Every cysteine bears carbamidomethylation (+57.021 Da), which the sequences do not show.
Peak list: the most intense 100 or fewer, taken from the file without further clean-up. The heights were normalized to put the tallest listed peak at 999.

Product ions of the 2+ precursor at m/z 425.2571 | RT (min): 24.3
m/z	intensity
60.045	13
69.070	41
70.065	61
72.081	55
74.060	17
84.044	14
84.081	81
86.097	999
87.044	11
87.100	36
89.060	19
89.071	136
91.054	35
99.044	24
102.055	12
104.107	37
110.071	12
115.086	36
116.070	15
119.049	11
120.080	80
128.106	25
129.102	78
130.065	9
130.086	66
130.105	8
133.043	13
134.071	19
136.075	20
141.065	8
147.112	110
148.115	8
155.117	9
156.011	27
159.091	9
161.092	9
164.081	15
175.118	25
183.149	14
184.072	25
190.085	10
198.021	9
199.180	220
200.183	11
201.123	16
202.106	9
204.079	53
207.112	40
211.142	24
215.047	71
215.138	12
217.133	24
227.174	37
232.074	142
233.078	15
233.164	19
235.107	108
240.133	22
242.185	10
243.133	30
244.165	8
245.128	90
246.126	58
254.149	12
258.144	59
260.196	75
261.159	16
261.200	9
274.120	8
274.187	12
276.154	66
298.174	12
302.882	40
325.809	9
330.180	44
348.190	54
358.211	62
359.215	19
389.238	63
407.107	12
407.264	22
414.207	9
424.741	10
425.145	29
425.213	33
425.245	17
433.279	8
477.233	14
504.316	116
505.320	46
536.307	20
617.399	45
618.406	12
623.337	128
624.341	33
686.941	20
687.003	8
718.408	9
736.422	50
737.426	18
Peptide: ILSFLEK
Assignment confidence: high, 99%
Chemical formula: C41H68N8O11; Theoretical neutral mass: 848.5008 Da; Mass error: -1.3 ppm; Intensity explained: 57%; Bonds covered: 6 of 6; Species: Mus musculus; Precursor neutral mass: 848.500 Da; Termini: one end was not made by the enzyme; Residues the ladder does not order: none
Matched peaks: imm L/I = 86.10 | a2+ = 199.18 | y5+ = 623.34 | y1+ = 147.11 | SF internal = 235.11 | imm K-NH3 = 84.08 | imm F = 120.08 | y1-H2O+ = 129.10 | y1-NH3+ = 130.09 | y2+ = 276.15 | y3+ = 389.24 | y2-H2O+ = 258.14 | LSF internal = 348.19 | y6+ = 736.42 | LSF-H2O internal = 330.18 | SF-CO internal = 207.11 | b2+ = 227.17 | imm L/I iso1 = 87.10 | y5+ iso1 = 624.34 | LE internal = 243.13 | y4+ = 536.31 | FL-CO internal = 233.16 | y6+ iso1 = 737.43 | LS internal = 201.12 | FL internal = 261.16 | SFLE internal = 477.23 | imm E-H2O = 84.04 | imm S = 60.05 | LE-CO internal = 215.14 | imm E = 102.06 | a2+ iso1 = 200.18 | y6-H2O+ = 718.41 | y1+ iso1 = 148.12 | y1-H2O+ iso1 = 130.11

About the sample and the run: Organism: Mus musculus. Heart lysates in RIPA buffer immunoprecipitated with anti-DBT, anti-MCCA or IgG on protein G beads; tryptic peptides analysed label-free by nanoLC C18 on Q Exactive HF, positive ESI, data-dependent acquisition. Experimental condition: treatment: anti-DBT antibody pull-down. Proteins were proteolysed with trypsin. Fragmentation technique: HCD.